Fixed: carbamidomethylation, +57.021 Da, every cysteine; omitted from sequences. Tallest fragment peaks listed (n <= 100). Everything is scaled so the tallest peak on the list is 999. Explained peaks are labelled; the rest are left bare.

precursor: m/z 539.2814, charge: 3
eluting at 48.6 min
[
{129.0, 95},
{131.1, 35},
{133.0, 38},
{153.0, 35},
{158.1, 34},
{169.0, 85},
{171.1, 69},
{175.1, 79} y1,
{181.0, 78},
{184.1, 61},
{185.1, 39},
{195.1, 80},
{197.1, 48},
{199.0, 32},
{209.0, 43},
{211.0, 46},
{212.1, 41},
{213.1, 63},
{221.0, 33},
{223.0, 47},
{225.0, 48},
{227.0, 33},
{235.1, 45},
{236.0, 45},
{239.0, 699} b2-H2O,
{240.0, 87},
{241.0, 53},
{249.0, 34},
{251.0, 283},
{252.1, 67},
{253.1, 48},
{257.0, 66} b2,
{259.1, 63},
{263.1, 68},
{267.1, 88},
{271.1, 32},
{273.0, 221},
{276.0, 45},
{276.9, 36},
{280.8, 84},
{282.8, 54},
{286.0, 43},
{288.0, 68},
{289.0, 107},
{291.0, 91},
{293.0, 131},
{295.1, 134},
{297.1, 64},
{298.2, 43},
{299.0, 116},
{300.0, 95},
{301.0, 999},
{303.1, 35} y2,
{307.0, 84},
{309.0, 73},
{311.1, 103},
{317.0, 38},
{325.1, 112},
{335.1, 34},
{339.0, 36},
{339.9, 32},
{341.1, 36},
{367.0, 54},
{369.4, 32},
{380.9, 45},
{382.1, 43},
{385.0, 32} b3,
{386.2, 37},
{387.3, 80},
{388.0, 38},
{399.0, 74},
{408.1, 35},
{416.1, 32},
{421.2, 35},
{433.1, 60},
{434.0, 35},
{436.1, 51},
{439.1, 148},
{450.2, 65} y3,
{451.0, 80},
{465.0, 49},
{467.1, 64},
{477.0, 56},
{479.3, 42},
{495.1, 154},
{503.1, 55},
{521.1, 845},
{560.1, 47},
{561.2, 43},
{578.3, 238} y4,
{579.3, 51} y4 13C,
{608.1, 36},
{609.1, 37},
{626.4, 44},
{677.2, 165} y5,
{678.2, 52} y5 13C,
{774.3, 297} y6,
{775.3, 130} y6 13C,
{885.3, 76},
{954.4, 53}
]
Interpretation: QQQTGTPTPVQFQR
Chance of being right: 0.99
Lower-ranked matches: nothing close
Modified residues: none
Calculated mass: 1614.8114 Da
Share of listed intensity explained: 21%
Backbone bonds with an ion: 8 of 13
From protein: Uncharacterized protein ORF78 (ORF78, F1D1A0)
Precursor neutral mass: 1614.822 Da

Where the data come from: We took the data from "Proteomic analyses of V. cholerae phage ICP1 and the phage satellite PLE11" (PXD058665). The study's record names Vibrio cholerae O1 biovar El Tor str. N16961 and Vibrio phage ICP1_2006_E. The study asks whether the phage satellite PLE11 builds hybrid tails from its own and ICP1 phage tail proteins. Purified virions from ICP1 infection of PLE-negative Vibrio cholerae (ICP1 virions) and of PLE11-positive V. cholerae (PLE11 virions) were analysed by gel-based proteomics to find their structural protein composition. Experimental condition: strain: ICP1_2006_Dha_E deltaCRISPR deltacas2-3; material: purified ICP1 virions; genotype: PLE-negative host; treatment: infection with ICP1_2006_Dha_E deltaCRISPR deltacas2-3 at MOI 2.5. The peptides result from digestion with trypsin. Data were collected with HCD fragmentation on Orbitrap Fusion Lumos. Fragment m/z values are accurate only to about 0.5.